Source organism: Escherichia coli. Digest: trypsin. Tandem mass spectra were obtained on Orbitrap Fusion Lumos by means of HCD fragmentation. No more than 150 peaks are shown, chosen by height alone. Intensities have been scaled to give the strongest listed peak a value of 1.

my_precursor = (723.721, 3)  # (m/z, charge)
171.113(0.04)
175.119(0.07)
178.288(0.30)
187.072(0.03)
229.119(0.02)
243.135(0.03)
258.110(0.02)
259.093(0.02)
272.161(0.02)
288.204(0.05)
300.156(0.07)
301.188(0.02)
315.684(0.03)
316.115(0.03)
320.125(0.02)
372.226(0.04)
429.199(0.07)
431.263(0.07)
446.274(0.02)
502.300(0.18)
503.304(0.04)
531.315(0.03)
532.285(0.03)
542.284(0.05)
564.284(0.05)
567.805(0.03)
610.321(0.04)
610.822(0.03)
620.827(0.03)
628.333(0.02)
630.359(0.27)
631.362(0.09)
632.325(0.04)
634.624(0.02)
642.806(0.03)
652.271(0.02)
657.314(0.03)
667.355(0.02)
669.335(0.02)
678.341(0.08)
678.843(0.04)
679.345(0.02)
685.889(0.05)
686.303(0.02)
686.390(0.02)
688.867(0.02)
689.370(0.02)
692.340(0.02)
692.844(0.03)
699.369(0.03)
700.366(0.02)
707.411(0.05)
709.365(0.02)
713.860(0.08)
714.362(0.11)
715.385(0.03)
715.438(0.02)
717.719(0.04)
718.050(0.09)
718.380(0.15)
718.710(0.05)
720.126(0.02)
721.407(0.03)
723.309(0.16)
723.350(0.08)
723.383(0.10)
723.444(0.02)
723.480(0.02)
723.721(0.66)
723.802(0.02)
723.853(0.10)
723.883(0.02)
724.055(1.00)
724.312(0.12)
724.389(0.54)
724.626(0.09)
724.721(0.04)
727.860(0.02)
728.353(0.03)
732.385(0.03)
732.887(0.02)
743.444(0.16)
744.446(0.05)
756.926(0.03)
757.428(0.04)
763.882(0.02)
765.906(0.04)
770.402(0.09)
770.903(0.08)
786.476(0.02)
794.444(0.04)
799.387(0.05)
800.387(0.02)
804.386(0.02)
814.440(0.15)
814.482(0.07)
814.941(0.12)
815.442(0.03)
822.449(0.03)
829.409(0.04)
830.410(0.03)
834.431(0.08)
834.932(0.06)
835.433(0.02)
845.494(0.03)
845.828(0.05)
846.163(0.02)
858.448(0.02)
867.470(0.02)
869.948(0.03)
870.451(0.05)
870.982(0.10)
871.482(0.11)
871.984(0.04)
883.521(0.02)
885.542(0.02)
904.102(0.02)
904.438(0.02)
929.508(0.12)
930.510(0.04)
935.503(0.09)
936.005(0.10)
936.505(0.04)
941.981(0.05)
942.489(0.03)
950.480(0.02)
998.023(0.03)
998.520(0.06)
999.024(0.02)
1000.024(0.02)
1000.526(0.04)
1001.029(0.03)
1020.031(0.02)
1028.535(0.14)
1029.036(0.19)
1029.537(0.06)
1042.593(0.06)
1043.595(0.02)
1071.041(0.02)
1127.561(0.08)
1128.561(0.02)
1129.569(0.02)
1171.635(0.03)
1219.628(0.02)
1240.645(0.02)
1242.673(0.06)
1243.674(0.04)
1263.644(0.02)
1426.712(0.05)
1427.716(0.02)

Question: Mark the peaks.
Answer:
175.119 y1 +R
288.204 y2 +I
431.263 y3 +E[+14.0157]
502.300 y4 +A
630.359 y5 +Q
315.684 y5 2+
743.444 y6 +L
372.226 y6 2+
814.482 y7 +A
929.508 y8 +D
1042.593 y9 +L
1171.635 y10 +E
1242.673 y11 +A
685.889 y12 2+ +K
721.407 y13 2+ +A
756.926 y14 2+ +A
814.440 y15 2+ +D
870.982 y16 2+ +L
935.503 y17 2+ +E
1028.535 y19 2+ +GE
171.113 b2 +LG
300.156 b3 +E
429.199 b4 +E
542.284 b5 +L
657.314 b6 +D
728.353 b7 +A
799.387 b8 +A
998.520 b10 +KA
1127.561 b11 +E
564.284 b11 2+
1240.645 b12 +L
620.827 b12 2+
678.341 b13 2+ +D
1426.712 b14 +A
713.860 b14 2+
770.402 b15 2+ +L
834.431 b16 2+ +Q
869.948 b17 2+ +A
998.023 b19 2+ +E[+14.0157]I
1020.031 y19-NH3 2+
669.335 b13-H2O 2+
272.161 a3
717.719 precursor-H2O 3+
718.050 precursor-NH3 3+
723.721 precursor 3+
187.072 int. GE
229.119 int. LD
243.135 int. EL
258.110 int. DAA
259.093 int. EE
316.115 int. GEE
503.304 y4 13C
631.362 y5 13C
678.843 b13 2+ 13C
679.345 b13 2+ 13C2
686.390 y12 2+ 13C
714.362 b14 2+ 13C
718.380 precursor-NH3 3+ 13C
718.710 precursor-NH3 3+ 13C2
744.446 y6 13C
757.428 y14 2+ 13C
770.903 b15 2+ 13C
800.387 b8 13C
814.941 y15 2+ 13C
815.442 y15 2+ 13C2
834.932 b16 2+ 13C
835.433 b16 2+ 13C2
870.451 b17 2+ 13C
871.482 y16 2+ 13C
871.984 y16 2+ 13C2
930.510 y8 13C
936.005 y17 2+ 13C
936.505 y17 2+ 13C2
1029.036 y19 2+ 13C
1029.537 y19 2+ 13C2
1043.595 y9 13C
1128.561 b11 13C
1129.569 b11 13C2
1243.674 y11 13C
1427.716 b14 13C

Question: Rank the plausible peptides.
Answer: LGEELDAAKAELDALQAE[+14.0157]IR, high, 90%

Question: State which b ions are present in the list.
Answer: b2, b3, b4, b5, b6, b7, b8, b10, b11, b12, b13, b14, b15, b16, b17 and b19.

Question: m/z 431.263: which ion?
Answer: That's y3 at m/z 431.263, in other words the last 3 residues (EIR), charge 1+.

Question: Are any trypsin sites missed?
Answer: Uncut after K9; total 1.

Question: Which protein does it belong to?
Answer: Serine--tRNA ligase (serS, P0A8L3), residues 78 to 97.